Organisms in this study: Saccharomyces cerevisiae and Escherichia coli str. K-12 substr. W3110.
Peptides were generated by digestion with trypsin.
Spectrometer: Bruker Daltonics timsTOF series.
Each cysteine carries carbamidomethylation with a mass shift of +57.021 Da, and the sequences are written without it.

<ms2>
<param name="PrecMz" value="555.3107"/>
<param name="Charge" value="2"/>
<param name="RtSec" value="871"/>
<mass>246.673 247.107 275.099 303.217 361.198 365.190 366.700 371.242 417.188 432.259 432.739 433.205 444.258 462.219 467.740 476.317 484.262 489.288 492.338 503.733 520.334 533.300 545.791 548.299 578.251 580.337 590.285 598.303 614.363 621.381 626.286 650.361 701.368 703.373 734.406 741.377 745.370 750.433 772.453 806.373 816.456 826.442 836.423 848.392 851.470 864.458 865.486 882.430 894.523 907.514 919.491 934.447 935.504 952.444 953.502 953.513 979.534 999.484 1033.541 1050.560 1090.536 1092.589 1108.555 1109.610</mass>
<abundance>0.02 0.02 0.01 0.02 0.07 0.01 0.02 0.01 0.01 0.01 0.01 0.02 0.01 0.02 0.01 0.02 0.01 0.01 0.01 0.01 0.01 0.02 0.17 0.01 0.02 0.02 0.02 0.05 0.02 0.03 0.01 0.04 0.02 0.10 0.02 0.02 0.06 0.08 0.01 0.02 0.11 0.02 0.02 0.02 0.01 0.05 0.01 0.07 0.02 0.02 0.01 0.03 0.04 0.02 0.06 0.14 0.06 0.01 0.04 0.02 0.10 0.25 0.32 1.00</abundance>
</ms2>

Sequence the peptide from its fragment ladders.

With a charge of 2+, the precursor at m/z 555.3107 amounts to 1108.607 Da as a neutral molecule.

y ions: C-terminus first, starting mass water plus a proton (19.018):
y(n) 590.285: +571.267 = unidentified residues
y(n) 703.373: +113.088 = L/I
y(n) 816.456: +113.083 = L/I
y(n) 953.513: +137.057 = H
MH+ minus the last y ion: 156.10 = R

For the b series, read from the N-terminus and start from a proton (1.007):
b(n) 520.334: +519.327 = unidentified residues
b(n) 621.381: +101.047 = T
b(n) 750.433: +129.052 = E
b(n) 864.458: +114.025 = N
b(n) 935.504: +71.046 = A
From: last b ion; to: whole peptide (MH+ - H2O); difference: 156.10 = R

RHILTENAR matches; calculated mass 1108.610 Da. The mass differences alone cannot distinguish L from I.

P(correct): 99%
Fragment assignments: 432.739 [b7++], 492.338 [a4+], 520.334 [b4+], 590.285 [y5+], 621.381 [b5+], 703.373 [y6+], 750.433 [b6+], 816.456 [y7+], 864.458 [b7+], 907.514 [a8+], 935.504 [b8+], 953.513 [y8+], 1109.610 [p+]